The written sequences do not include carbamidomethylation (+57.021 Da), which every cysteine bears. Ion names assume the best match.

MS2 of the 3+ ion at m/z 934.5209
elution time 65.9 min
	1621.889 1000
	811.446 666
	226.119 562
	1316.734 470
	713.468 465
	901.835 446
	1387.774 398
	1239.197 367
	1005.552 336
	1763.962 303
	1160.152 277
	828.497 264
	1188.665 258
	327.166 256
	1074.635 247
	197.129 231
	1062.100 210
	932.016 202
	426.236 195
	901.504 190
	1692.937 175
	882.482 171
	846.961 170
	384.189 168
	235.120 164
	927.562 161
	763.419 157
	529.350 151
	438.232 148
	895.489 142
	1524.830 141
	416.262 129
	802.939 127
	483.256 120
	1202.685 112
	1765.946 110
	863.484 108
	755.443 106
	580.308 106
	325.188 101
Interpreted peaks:
197.129 b2
226.119 int. PQ
235.120 int. PH
325.188 b3
327.166 int. PQT
384.189 int. PQTG
416.262 y3
426.236 b4
483.256 b5
529.350 y4
580.308 b6
713.468 y6
802.939 y14-NH3 2+
811.446 y14 2+
828.497 y7
846.961 y15 2+
882.482 y16 2+
901.504 y25 3+
901.835 y25 3+ iso1
927.562 y8
932.016 y17 2+
1005.552 y18 2+
1062.100 y19 2+
1074.635 y9
1160.152 y21 2+
1188.665 y22 2+
1202.685 y10
1239.197 y23 2+
1316.734 y11
1387.774 y12
1524.830 y13
1621.889 y14
1692.937 y15
1763.962 y16
Proposed sequence: VPQTGPVLFVAAPHANQFVDAIILQR
Match probability: 99%
PTMs: none | Calculated mass: 2800.5388 Da | Error: +0.7 ppm | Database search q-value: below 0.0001 | Organism: Gibberella zeae | Observed mass: 2800.541 Da | Order taken from the database: A21-I22, L24-R26

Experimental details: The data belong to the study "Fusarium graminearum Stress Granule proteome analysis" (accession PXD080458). The sample material stems from Fusarium graminearum. The study characterises heat shock-induced stress granule-like structures in the wheat pathogen Fusarium graminearum, using purification followed by RNA-seq and proteomics. Proteins in the stress granule-enriched fraction were compared with whole-cell lysate under heat shock to find putative stress granule components, such as the mRNA export factor FgYra1. Stress granule-enriched fraction separated by SDS-PAGE; bands excised and trypsin digested; EASY-nLC-1000 with PepMap C18, 90 min gradient; Q Exactive, positive mode, data-dependent top-10 HCD. Sample details: extract: stress granule-enriched fraction. Digest: trypsin. Spectra from Q Exactive.